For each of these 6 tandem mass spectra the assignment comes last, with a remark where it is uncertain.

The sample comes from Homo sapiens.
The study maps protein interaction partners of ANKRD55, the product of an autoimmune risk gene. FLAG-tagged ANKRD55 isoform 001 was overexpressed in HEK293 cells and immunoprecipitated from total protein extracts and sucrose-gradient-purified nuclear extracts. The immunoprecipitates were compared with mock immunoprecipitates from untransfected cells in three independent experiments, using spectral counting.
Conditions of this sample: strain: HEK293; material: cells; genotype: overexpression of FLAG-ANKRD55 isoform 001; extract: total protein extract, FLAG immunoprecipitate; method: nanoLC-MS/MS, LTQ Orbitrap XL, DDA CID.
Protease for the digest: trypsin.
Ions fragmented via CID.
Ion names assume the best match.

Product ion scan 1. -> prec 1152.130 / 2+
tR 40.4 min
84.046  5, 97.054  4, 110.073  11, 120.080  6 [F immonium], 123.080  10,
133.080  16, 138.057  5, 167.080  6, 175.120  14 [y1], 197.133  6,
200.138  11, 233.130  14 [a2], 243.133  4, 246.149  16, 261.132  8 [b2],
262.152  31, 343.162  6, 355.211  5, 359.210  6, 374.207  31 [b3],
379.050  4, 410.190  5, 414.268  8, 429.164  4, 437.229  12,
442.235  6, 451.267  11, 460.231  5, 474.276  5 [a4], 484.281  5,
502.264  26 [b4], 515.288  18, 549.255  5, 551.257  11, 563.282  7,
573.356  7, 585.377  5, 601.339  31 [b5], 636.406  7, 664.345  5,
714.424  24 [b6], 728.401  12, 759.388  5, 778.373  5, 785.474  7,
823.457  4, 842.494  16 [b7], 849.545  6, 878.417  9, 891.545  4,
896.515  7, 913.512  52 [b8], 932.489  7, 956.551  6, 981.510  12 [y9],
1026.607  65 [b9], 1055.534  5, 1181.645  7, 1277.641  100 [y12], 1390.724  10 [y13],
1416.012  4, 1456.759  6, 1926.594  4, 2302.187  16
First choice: M[+15.9949]LLQVLQALPAQGESFTTLAR, 99%
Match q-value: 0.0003
From protein: DNA-directed RNA polymerase, mitochondrial (POLRMT, O00411)

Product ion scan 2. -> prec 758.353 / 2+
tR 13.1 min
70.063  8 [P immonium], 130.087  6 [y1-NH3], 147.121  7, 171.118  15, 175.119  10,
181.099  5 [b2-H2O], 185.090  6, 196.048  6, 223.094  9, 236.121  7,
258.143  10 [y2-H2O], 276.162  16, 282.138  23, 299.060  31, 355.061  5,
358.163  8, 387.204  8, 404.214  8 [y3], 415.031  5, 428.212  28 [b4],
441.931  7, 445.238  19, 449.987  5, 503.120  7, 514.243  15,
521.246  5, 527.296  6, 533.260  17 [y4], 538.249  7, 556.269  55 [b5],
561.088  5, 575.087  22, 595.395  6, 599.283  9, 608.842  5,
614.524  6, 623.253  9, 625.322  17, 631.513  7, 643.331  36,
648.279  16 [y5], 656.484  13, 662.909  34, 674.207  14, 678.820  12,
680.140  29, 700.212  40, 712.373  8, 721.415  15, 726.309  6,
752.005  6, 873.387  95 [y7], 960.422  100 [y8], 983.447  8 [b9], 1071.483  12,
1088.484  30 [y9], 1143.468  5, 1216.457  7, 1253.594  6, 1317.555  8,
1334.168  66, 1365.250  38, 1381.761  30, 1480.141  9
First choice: PTTQQSPQDEQEK, 99%
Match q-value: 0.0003
From protein: Vacuolar protein sorting-associated protein 35 (VPS35, Q96QK1)

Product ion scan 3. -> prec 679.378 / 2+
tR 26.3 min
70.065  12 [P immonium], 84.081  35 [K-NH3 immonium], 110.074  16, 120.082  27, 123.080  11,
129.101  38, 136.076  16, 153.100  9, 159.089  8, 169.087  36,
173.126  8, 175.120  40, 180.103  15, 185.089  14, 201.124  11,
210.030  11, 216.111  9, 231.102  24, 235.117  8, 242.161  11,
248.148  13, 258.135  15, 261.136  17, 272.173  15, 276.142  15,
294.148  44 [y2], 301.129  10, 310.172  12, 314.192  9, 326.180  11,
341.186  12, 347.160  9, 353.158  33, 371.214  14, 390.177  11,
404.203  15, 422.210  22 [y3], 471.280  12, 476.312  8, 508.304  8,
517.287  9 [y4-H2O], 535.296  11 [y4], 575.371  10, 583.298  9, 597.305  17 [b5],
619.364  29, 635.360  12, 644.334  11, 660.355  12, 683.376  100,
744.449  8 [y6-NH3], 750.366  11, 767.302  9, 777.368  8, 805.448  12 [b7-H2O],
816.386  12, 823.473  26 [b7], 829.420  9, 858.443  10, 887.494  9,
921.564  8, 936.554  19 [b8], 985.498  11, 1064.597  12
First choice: RPVEDLILQM[+15.9949]K, 90%
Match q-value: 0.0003
From protein: Probable ATP-dependent RNA helicase DHX37 (DHX37, Q8IY37)

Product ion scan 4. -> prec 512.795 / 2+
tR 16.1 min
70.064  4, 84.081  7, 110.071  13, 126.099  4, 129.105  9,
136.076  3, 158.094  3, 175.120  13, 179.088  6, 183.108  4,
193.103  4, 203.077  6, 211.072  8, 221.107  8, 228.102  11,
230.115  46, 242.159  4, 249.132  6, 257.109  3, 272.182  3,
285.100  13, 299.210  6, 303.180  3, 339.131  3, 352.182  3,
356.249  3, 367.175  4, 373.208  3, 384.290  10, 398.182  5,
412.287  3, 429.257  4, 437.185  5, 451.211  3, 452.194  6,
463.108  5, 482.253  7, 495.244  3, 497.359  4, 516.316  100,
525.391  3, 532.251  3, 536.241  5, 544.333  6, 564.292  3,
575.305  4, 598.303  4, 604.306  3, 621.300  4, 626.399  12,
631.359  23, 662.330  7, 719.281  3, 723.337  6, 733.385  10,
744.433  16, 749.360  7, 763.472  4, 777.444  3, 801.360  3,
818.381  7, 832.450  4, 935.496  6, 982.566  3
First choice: unknown

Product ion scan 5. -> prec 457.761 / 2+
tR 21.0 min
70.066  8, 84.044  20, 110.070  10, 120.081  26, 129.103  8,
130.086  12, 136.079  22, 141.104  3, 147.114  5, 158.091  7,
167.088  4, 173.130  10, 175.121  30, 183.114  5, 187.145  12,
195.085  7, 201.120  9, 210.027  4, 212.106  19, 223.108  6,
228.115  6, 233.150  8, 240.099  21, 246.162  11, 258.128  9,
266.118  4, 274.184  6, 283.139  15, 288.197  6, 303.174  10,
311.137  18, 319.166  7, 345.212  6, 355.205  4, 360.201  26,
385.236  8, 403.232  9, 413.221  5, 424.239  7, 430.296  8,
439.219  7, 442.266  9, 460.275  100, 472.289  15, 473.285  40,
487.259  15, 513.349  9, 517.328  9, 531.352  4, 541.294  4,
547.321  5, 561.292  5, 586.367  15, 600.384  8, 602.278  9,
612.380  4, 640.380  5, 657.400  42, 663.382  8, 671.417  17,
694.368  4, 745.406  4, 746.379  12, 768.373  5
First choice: no reliable match

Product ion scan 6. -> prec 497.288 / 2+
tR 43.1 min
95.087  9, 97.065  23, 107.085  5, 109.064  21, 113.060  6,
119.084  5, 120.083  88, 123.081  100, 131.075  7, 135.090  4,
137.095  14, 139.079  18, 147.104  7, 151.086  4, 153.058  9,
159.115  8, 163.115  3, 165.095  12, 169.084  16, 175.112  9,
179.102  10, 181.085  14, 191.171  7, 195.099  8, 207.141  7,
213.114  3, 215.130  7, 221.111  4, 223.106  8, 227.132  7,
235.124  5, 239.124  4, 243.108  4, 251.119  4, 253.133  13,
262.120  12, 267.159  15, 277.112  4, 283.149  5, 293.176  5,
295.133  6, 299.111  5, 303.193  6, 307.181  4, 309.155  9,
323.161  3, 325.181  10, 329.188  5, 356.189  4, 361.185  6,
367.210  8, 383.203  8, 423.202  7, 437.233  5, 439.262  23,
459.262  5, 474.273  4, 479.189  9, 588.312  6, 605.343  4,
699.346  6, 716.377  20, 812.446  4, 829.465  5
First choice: none found